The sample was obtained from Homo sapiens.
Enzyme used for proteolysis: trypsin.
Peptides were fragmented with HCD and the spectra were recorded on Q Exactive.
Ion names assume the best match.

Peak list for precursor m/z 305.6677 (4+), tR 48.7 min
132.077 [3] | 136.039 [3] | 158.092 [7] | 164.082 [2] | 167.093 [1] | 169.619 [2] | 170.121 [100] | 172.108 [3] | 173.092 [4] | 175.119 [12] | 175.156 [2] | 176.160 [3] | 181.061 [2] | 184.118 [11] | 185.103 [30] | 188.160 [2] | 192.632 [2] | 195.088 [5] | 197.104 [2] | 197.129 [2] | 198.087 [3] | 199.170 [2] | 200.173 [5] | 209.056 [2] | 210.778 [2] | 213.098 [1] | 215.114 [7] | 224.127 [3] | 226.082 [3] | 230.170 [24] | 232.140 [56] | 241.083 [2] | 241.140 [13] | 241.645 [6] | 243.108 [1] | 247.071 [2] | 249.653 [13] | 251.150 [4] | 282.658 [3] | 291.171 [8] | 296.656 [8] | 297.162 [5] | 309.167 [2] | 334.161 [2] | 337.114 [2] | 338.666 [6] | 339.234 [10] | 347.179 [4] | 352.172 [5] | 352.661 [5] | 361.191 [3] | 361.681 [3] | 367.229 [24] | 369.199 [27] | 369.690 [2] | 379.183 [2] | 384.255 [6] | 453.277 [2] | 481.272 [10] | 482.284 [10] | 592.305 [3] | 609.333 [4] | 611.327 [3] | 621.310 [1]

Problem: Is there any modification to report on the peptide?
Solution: Yes, as follows: a TMT 6/10/11-plex tag on the N-terminus.

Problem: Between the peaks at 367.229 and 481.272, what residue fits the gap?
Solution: Difference 114.043, in line with asparagine (N) (residue mass 114.043).

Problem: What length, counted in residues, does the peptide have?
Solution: Residue count: 8.

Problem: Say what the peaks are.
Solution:
y1-NH3: 158.09
internal-HG-CO: 167.09
y1: 175.12
b1^2: 184.12
y3^2: 185.10
internal-HG: 195.09
y2-NH3: 215.11
cleaved tag: 230.17
y2: 232.14
b2^2: 241.14
y4^2: 241.65
internal-NQ: 243.11
internal-LH: 251.15
b3-NH3^2: 296.66
y5-H2O^2: 297.16
a1: 339.23
y3-NH3: 352.17
y6-H2O^2: 361.19
y6-NH3^2: 361.68
b1: 367.23
y3: 369.20
b4^2: 369.69
a2: 453.28
b2: 481.27
y4: 482.28
b3-NH3: 592.31
b3: 609.33
y5: 611.33

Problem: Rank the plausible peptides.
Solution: [TMT6plex]-HNQELHGR
Probability: 99%

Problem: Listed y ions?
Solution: y1, y2, y3, y4 and y5.